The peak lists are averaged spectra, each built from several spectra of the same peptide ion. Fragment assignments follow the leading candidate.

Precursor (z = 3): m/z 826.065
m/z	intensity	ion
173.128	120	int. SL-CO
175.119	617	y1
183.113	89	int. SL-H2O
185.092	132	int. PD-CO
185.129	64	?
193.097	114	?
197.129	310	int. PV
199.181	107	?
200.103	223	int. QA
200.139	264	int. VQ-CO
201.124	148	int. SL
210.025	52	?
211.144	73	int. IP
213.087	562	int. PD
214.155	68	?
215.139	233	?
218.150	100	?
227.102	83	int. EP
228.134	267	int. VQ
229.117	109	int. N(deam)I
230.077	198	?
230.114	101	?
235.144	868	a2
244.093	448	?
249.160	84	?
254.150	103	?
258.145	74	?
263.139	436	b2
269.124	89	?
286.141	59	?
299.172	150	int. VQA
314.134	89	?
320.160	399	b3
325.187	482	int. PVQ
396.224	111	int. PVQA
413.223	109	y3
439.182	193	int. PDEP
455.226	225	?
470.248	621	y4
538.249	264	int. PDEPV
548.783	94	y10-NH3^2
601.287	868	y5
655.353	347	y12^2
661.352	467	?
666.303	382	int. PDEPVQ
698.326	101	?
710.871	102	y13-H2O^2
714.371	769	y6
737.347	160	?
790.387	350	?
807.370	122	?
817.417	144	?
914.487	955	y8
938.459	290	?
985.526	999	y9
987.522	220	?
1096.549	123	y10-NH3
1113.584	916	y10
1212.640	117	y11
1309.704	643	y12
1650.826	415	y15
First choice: VYGYN(deam)N(deam)IPDEPVQASLIMGTHR (prob. 99%)
Modifications: deamidation on N5 and deamidation on N6
Intensity explained: 77%
Bonds covered: 13 of 21
Protein match: Phenylalanine--tRNA ligase beta subunit (pheT, P07395)
Taxon: Escherichia coli
Residues whose order the peaks leave open: V1-Y2, Y4-I7, P8-E10, S15-L16, T20-H21

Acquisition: Taxonomy: Escherichia coli. The technique used to fragment the peptides was HCD.